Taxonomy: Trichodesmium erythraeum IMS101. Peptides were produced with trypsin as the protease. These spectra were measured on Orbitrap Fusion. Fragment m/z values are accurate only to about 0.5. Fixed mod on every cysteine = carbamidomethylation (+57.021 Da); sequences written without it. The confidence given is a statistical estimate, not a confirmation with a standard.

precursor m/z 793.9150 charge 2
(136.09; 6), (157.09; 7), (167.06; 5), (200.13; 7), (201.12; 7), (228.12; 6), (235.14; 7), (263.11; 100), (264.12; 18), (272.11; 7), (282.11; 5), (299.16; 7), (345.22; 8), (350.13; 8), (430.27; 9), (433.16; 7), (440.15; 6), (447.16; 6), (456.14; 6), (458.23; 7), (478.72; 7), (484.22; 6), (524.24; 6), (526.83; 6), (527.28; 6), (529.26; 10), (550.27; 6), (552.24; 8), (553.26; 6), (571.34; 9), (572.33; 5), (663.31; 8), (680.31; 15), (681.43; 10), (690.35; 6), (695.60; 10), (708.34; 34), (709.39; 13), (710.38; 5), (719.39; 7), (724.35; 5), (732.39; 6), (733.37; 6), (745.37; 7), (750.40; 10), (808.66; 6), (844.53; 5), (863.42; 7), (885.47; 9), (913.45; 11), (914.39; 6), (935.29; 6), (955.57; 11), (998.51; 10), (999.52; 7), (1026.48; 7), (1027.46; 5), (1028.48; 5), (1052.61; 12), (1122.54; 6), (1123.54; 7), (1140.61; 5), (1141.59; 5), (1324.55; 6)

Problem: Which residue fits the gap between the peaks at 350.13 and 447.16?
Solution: The step is 97.03; proline (P) has residue mass 97.05 and matches it.

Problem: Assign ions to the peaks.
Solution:
- b(2)-18, 157.09
- y(2), 263.11
- b(4), 345.22
- y(3), 350.13
- a(5), 430.27
- b(5)-18, 440.15
- y(4), 447.16
- b(5), 458.23
- b(6), 571.34
- y(6)-18, 663.31
- a(7), 680.31
- b(7)-18, 690.35
- b(7), 708.34
- b(7) isotope, 709.39
- y(14)^2+, 750.40
- y(9)-18, 998.51
- y(9)-18 isotope, 999.52
- b(11)-18, 1122.54
- b(11), 1140.61
- b(13), 1324.55

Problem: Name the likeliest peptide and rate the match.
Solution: SSGILLHPTSFPSPF
Conf.: 99%
Alternatives: n/a

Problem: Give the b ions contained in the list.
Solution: b4, b5, b6, b7, b11 and b13.

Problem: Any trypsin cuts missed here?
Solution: Zero missed sites.